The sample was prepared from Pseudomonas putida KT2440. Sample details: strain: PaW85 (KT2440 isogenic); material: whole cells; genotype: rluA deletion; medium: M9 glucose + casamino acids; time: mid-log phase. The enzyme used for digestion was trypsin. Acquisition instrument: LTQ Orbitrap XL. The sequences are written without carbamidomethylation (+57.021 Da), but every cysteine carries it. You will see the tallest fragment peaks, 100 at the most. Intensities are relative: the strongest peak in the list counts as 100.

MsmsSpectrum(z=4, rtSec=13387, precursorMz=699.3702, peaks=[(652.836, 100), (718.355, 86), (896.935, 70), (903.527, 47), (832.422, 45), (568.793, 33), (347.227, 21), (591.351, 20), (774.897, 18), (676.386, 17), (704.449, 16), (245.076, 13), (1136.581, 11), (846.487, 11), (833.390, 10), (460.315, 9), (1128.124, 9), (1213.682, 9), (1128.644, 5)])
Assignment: RLTQANLHSDPAMIDEVAQLMITVK
Estimated probability: 90%
Precursor mass error: -0.0 ppm; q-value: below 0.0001; Organism: Pseudomonas putida; Residues whose order the peaks leave open: R1-D10, P11-A12, A18-L20, T23-K25
Peak assignments:
int DE 245.08
y(3) 347.23
y(4) 460.32
b(10)^2+ 568.79
y(5) 591.35
b(12)^2+ 652.84
b(13)^2+ 718.36
b(14)^2+ 774.90
b(15)^2+ 832.42
b(16)^2+ 896.94
y(8) 903.53
b(10) 1136.58